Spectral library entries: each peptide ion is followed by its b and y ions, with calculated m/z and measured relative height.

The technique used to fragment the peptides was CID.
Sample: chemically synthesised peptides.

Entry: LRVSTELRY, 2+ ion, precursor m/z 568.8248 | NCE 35
182.081 = 5.9 "y1"; 270.192 = 11.8 "b2"; 279.174 = 1.5 "b5 2+"; 338.182 = 2.9 "y2"; 341.182 = 1.5 "y5 2+"; 369.261 = 4.4 "b3";
434.232 = 4.4 "y7 2+"; 451.266 = 88.2 "y3"; 456.293 = 4.4 "b4"; 478.288 = 36.8 "b8 2+"; 512.283 = 5.9 "y8 2+"; 557.341 = 7.4 "b5";
580.309 = 2.9 "y4"; 681.357 = 4.4 "y5"; 686.383 = 100.0 "b6"; 768.389 = 14.7 "y6"; 799.467 = 14.7 "b7"; 867.457 = 27.9 "y7";
955.568 = 5.9 "b8"

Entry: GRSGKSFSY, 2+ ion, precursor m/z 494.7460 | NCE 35
182.081 = 27.5 "y1"; 214.130 = 11.6 "b2"; 243.643 = 1.4 "b5 2+"; 269.113 = 85.5 "y2"; 287.159 = 11.6 "b6 2+"; 301.162 = 4.3 "b3";
358.183 = 13.0 "b4"; 360.693 = 42.0 "b7 2+"; 404.209 = 82.6 "b8 2+"; 416.182 = 8.7 "y3"; 466.235 = 2.9 "y8 2+"; 486.278 = 100.0 "b5";
503.214 = 4.3 "y4"; 573.310 = 37.7 "b6"; 631.309 = 1.4 "y5"; 688.330 = 4.3 "y6"; 720.379 = 89.8 "b7"; 775.362 = 15.9 "y7";
807.411 = 11.6 "b8"

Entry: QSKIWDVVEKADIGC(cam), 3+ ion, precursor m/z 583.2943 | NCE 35
179.048 = 10.0 "y1"; 229.142 = 1.0 "b4 2+"; 236.070 = 22.0 "y2"; 344.193 = 1.0 "b3"; 349.154 = 7.0 "y3"; 379.695 = 2.0 "b6 2+";
396.681 = 2.0 "y7 2+"; 429.229 = 27.0 "b7 2+"; 446.216 = 20.0 "y8 2+"; 457.277 = 5.0 "b4"; 464.181 = 5.0 "y4"; 478.764 = 31.0 "b8 2+";
495.750 = 6.0 "y9 2+"; 535.218 = 9.0 "y5"; 543.285 = 41.0 "b9 2+"; 553.263 = 8.0 "y10 2+"; 607.332 = 5.0 "b10 2+"; 642.851 = 6.0 "b11 2+";
643.356 = 9.0 "b5"; 646.303 = 2.0 "y11 2+"; 663.313 = 18.0 "y6"; 700.364 = 23.0 "b12 2+"; 702.845 = 2.0 "y12 2+"; 756.906 = 100.0 "b13 2+";
758.383 = 27.0 "b6"; 766.893 = 10.0 "y13 2+"; 785.417 = 78.0 "b14 2+"; 792.356 = 55.0 "y7"; 810.409 = 2.0 "y14 2+"; 857.452 = 19.0 "b7";
891.424 = 25.0 "y8"; 956.520 = 4.0 "b8"; 990.492 = 5.0 "y9"; 1085.563 = 2.0 "b9"

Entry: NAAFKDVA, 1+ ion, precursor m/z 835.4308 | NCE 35
257.124 = 5.0 "b3"; 404.193 = 13.0 "b4"; 432.245 = 10.0 "y4"; 532.288 = 4.0 "b5"; 579.314 = 11.0 "y5"; 647.315 = 32.0 "b6";
650.351 = 9.0 "y6"; 721.388 = 3.0 "y7"; 746.383 = 100.0 "b7"

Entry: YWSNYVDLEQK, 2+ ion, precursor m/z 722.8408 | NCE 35
275.171 = 3.0 "y2"; 350.150 = 29.0 "b2"; 404.214 = 6.0 "y3"; 437.182 = 4.0 "b3"; 517.298 = 11.0 "y4"; 548.269 = 1.0 "y9 2+";
551.225 = 3.0 "b4"; 632.325 = 28.0 "y5"; 641.309 = 6.0 "y10 2+"; 714.288 = 66.0 "b5"; 731.393 = 24.0 "y6"; 813.357 = 8.0 "b6";
894.457 = 12.0 "y7"; 928.384 = 6.0 "b7"; 1008.500 = 13.0 "y8"; 1041.468 = 5.0 "b8"; 1095.532 = 100.0 "y9"; 1170.510 = 5.0 "b9";
1281.611 = 3.0 "y10"; 1298.569 = 3.0 "b10"

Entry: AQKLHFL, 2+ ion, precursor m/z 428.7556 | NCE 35
132.102 = 1.0 "y1"; 200.103 = 41.0 "b2"; 279.170 = 51.0 "y2"; 289.674 = 4.0 "b5 2+"; 328.198 = 7.0 "b3"; 329.208 = 7.0 "y5 2+";
363.208 = 80.0 "b6 2+"; 393.237 = 14.0 "y6 2+"; 416.229 = 20.0 "y3"; 441.282 = 10.0 "b4"; 529.313 = 32.0 "y4"; 578.341 = 58.0 "b5";
657.408 = 100.0 "y5"; 725.409 = 5.0 "b6"; 785.467 = 2.0 "y6"

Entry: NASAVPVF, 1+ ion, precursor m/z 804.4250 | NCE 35
273.119 = 1.0 "b3"; 344.156 = 17.0 "b4"; 362.207 = 81.0 "y3"; 443.225 = 100.0 "b5"; 461.276 = 14.0 "y4"; 532.313 = 4.0 "y5";
540.278 = 6.0 "b6"; 619.345 = 5.0 "y6"; 639.346 = 36.0 "b7"; 690.382 = 3.0 "y7"

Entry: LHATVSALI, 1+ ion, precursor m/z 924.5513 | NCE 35
423.235 = 1.0 "b4"; 522.303 = 9.0 "b5"; 603.371 = 1.0 "y6"; 609.336 = 4.0 "b6"; 674.408 = 2.0 "y7"; 680.373 = 25.0 "b7";
793.457 = 100.0 "b8"; 811.467 = 4.0 "y8"